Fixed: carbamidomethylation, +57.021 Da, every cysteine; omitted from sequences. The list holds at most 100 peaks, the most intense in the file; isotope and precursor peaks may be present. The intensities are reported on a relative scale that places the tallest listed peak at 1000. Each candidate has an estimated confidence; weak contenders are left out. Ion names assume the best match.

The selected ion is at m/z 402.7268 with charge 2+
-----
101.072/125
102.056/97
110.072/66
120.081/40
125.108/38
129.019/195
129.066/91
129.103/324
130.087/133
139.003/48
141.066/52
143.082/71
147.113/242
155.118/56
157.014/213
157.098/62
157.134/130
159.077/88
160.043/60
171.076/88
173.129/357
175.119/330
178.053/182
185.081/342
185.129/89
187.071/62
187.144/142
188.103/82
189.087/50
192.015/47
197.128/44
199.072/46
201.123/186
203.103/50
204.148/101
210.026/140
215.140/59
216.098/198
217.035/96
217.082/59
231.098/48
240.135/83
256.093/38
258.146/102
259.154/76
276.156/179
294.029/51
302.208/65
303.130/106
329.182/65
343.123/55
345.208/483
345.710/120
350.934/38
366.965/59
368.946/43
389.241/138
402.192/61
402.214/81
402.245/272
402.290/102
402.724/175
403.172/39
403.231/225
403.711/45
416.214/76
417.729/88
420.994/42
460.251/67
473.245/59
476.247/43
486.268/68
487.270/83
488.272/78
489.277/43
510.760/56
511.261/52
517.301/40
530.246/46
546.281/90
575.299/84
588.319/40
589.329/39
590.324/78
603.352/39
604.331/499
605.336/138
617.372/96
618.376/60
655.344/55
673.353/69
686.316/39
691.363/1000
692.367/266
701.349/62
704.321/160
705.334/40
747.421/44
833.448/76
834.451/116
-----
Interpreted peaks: y1 (147.113); y2 (276.156); y3 (389.241); y4 (517.301); y4++ (259.154); y5 (604.331); y6 (691.363); b2 (201.123); b4 (416.214); y1-H2O (129.103); y1-NH3 (130.087); y2-H2O (258.146); y6-H2O (673.353); a2 (173.129); internal-SSQ (303.130); internal-SQI (329.182); Q immonium (101.072); E immonium (102.056); y5 iso1 (605.336); y6 iso1 (692.367)
Candidate sequences: {"LSSQIEK": 0.99}
PTMs: none; Chemical formula: C34H61N9O13; Theoretical neutral mass: 803.4389 Da; Matched intensity: 36%; Backbone bonds with an ion: 6 of 6; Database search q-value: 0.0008; Source protein: Nucleoprotein TPR (TPR, P12270); Residues: 837-843; Order taken from the database: none

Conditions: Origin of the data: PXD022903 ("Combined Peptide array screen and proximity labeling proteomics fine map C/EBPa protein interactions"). The sample analysed here came from Homo sapiens. Recorded for this sample: strain: NB4; material: cells; extract: neutravidin pulldown of biotinylated proteins; method: BioID, label-free DDA, Q Exactive HF-X. Protein digestion was performed with trypsin. Fragmentation technique: HCD.